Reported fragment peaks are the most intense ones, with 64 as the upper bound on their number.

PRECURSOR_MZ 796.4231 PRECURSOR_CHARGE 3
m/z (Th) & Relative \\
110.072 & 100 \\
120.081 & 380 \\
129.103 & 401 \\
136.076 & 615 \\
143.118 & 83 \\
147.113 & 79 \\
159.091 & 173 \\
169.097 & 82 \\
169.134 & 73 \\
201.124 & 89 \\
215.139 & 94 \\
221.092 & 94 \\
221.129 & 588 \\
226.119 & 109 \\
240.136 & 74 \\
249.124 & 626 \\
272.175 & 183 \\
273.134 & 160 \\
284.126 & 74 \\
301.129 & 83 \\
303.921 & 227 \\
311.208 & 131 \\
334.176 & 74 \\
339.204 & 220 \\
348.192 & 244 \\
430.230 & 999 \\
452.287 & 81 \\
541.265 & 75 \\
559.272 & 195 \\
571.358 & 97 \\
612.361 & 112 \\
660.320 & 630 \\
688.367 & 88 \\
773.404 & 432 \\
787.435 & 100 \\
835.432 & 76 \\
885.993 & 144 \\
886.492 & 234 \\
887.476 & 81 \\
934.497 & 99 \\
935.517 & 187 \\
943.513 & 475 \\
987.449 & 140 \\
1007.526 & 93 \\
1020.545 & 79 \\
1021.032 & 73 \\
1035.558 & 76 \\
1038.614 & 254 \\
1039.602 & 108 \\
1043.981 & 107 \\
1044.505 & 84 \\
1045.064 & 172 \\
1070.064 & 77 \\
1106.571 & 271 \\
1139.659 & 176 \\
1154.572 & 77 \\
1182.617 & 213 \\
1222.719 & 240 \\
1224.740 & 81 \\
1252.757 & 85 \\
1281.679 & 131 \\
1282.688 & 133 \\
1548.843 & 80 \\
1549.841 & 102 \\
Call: TFVFSEKPVFVYGLLTEPGEK
Probability: 99%
Modified residues: none; Monoisotopic mass: 2386.2461 Da; Precursor error: +0.6 ppm; Matched intensity: 62%; Backbone bonds with an ion: 13 of 20; From protein: Sortilin-related receptor (Sorl1, O88307); Protein positions: 573-593; Species: Mus musculus; Neutral mass: 2386.247 Da
Fragment assignments: 430.230 (y4), 660.320 (y6), 249.124 (b2), 136.076 (Imm-Y), 221.129 (a2), 943.513 (y9), 773.404 (y7), 129.103 (y1-18), 120.081 (Imm-F), 1106.571 (y10), 348.192 (b3), 886.492 (y8), 1182.617 (b10), 559.272 (y5), 1282.688 (b11 isotope), 1281.679 (b11), 1549.841 (y14 isotope), 215.139 (int. LT), 221.092 (int. YG), 1548.843 (y14), 1020.545 (y18(2+)), 147.113 (y1), 1070.064 (y19(2+)), 1035.558 (b9), 541.265 (y5-18), 334.176 (int. VFS), 284.126 (int. EPG)

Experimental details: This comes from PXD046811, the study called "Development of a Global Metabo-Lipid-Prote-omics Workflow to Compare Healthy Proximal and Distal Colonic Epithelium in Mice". Species of origin: Mus musculus. Recorded for this sample: genotype: wild type; health: healthy. The protease used was trypsin. The peptide ions were fragmented by HCD; the mass spectrometer was Q Exactive HF-X.